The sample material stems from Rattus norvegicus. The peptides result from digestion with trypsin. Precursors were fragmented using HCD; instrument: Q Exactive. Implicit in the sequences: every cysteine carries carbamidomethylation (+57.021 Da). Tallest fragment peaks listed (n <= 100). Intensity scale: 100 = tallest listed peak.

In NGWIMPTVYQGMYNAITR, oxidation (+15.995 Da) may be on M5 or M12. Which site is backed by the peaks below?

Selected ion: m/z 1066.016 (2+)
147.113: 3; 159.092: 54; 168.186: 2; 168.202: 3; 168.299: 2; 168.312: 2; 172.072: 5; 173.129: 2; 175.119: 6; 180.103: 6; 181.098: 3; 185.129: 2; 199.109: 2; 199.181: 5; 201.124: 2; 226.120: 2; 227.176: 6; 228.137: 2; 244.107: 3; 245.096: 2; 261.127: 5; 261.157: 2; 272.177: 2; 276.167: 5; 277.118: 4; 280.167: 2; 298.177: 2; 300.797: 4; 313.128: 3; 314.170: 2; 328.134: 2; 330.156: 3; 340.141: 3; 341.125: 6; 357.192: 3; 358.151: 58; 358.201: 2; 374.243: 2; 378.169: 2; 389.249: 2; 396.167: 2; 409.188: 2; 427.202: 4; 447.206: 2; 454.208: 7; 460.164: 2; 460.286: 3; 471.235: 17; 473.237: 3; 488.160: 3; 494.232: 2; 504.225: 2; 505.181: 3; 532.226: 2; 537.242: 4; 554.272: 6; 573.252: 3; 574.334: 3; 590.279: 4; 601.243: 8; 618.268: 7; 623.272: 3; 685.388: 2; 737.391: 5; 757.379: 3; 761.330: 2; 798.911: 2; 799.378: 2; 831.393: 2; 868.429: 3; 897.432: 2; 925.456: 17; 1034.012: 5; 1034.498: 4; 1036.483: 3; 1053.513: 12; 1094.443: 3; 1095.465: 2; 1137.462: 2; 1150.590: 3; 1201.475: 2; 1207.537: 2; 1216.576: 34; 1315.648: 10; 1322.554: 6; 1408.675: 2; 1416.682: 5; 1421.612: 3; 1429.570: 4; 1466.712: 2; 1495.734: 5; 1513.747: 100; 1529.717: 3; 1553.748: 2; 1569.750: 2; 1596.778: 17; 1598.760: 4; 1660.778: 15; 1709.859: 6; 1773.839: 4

There is a fit between y8 at 925.456, y10 at 1216.576 and y13 at 1513.747 and M5, and none between y8 at 925.456, y10 at 1216.576 and y13 at 1513.747 and M12. Site assignment: M5 (NGWIM(ox)PTVYQGMYNAITR).

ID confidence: fairly high
Ion assignments:
159.092,immonium W
172.072,b2
173.129,internal TV-CO
175.119,y1
181.098,internal PT-H2O
185.129,internal AI
199.109,internal PT
201.124,internal TV
244.107,internal GW
245.096,internal M(ox)P
261.127,internal IM(ox)
276.167,y2
280.167,internal PTV-H2O
298.177,internal PTV
330.156,a3
340.141,b3-H2O
341.125,b3-NH3
357.192,internal GWI
358.151,b3
389.249,y3
447.206,internal WIM(ox)
454.208,b4-NH3
460.286,y4
471.235,b4
504.225,internal GWIM(ox)
554.272,b5-CH4SO
574.334,y5
590.279,a5
601.243,b5-NH3
618.268,b5
737.391,y6
757.379,y13++
868.429,y7
897.432,b8-H2O
925.456,y8
1034.012,precursor-CH4SO++
1036.483,y9-NH3
1053.513,y9
1216.576,y10
1315.648,y11
1416.682,y12
1495.734,y13-H2O
1513.747,y13
1596.778,y14-CH4SO
1660.778,y14
1709.859,y15-CH4SO
1773.839,y15